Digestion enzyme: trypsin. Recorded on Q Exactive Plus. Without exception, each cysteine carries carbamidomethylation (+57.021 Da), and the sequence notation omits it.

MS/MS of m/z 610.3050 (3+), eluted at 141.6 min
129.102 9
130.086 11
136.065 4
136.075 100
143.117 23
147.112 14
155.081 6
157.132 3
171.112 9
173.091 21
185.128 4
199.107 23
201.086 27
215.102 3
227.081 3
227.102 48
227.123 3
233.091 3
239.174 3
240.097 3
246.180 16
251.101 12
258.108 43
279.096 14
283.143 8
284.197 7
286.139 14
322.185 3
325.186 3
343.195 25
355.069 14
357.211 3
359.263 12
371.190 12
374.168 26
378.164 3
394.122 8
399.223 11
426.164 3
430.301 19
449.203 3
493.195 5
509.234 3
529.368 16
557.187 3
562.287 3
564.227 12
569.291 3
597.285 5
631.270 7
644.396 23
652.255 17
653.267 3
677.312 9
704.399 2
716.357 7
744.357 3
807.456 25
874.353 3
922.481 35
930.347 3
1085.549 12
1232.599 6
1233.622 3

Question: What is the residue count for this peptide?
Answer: Number of residues: 16.

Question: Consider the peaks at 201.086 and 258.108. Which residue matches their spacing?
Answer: Subtraction gives 57.022, which matches the residue mass of glycine (G) (57.021).

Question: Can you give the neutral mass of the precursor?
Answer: Result 1827.893 Da; calc: (m/z − 1.00728) × 3.

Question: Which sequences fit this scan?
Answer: AEGIPEFYDYDVALVK (confidence 0.99)

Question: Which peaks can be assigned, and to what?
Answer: y1 147.112; y2 246.180; y3 359.263; y4 430.301; y5 529.368; y6 644.396; y7 807.456; y8 922.481; y9 1085.549; b2 201.086; b3 258.108; b4 371.190; b6 597.285; b7 744.357; y1-H2O 129.102; y1-NH3 130.086; b3-H2O 240.097; a2 173.091; a4 343.195; a6 569.291; a7 716.357; int. GI-CO 143.117; int. AL-CO 157.132; int. GI 171.112; int. AL 185.128; int. PE-CO 199.107; int. DV 215.102; int. PE 227.102; int. YD-CO 251.101; int. YD 279.096; int. VAL 284.197; int. DVA 286.139; int. PEF 374.168; int. YDV 378.164; int. DYD 394.122; int. DVAL 399.223; int. FYD 426.164; int. YDVA 449.203; int. YDYD 557.187; int. PEFYD 652.255; Imm-Y 136.075